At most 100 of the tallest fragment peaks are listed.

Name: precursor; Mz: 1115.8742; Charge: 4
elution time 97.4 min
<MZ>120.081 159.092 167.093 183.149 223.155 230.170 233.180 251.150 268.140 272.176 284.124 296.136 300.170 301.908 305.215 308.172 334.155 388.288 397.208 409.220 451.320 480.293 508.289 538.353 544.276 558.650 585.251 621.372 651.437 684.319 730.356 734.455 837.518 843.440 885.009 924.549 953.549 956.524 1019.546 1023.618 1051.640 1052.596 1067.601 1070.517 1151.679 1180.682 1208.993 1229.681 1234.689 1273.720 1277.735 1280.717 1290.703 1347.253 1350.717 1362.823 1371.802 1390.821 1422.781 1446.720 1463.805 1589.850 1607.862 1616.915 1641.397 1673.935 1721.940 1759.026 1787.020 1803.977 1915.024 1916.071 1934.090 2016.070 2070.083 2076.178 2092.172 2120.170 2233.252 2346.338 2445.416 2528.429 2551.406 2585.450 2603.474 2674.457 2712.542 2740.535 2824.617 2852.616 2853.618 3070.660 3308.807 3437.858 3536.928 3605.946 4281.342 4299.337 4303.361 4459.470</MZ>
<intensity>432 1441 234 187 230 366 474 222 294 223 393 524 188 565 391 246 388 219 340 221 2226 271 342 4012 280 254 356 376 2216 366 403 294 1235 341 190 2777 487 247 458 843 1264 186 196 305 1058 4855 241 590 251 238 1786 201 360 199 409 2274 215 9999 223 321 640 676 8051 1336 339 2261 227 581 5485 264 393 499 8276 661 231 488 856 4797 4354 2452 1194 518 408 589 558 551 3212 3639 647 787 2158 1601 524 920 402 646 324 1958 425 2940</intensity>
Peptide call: (tmtpro)-AK(tmtpro)GGEEPLPEGLFWLLVTGHIPTEEQVSWLSK(tmtpro) (confident, 99%)
Modifications: a TMTpro tag on the N-terminus, a TMTpro tag on K2 and a TMTpro tag on K32
Monoisotopic mass: 4459.4613 Da
Error: +1.4 ppm
Explained intensity: 84%
Bond coverage: 24 of 31
Neutral mass: 4459.468 Da
Peak identities: 120.081 immonium F; 159.092 immonium W; 223.155 int. HI-CO; 251.150 int. HI; 272.176 int. WL-CO; 284.124 int. PEG; 296.136 int. TGH; 300.170 int. WL; 305.215 intact tag; 308.172 int. GHI; 334.155 int. FW; 397.208 int. LPEG; 409.220 int. TGHI; 451.320 y1; 538.353 y2; 544.276 int. PEGLF; 585.251 int. PTEEQ; 651.437 y3; 684.319 int. PTEEQV; 730.356 int. PEGLFW; 837.518 y4; 885.009 b12-H2O^2; 924.549 y5; 1023.618 y6; 1051.640 b5; 1151.679 y7; 1180.682 b6; 1273.720 b18^2; 1277.735 b7; 1280.717 y8; 1362.823 a8; 1390.821 b8; 1422.781 y22^2; 1589.850 y11-H2O; 1607.862 y11; 1616.915 b10; 1673.935 b11; 1759.026 a12; 1787.020 b12; 1803.977 b28-NH3^2; 1915.024 y14; 1916.071 b13-H2O; 1934.090 b13; 2016.070 y15; 2092.172 a14; 2120.170 b14; 2233.252 b15; 2346.338 b16; 2445.416 b17; 2528.429 b18-H2O; 2585.450 b19-H2O; 2603.474 b19; 2674.457 y20; 2712.542 a20; 2740.535 b20; 2853.618 b21; 3070.660 y24; 3437.858 b26; 3536.928 b27; 3605.946 b28-H2O

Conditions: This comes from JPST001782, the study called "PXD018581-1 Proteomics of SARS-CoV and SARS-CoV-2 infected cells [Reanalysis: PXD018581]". Samples were multiplexed with TMT labelling, so each run holds several conditions. H1299 cells infected with SARS-CoV or SARS-CoV-2 or uninfected; TMT-labelled proteome and phosphopeptide-enriched samples analysed on a Q Exactive HF-X; reanalysed with MaxQuant. Conditions of this sample: organism: Homo sapiens; strain: H1299; material: cells. Peptides were generated by digestion with trypsin. Data acquired on Q Exactive HF-X.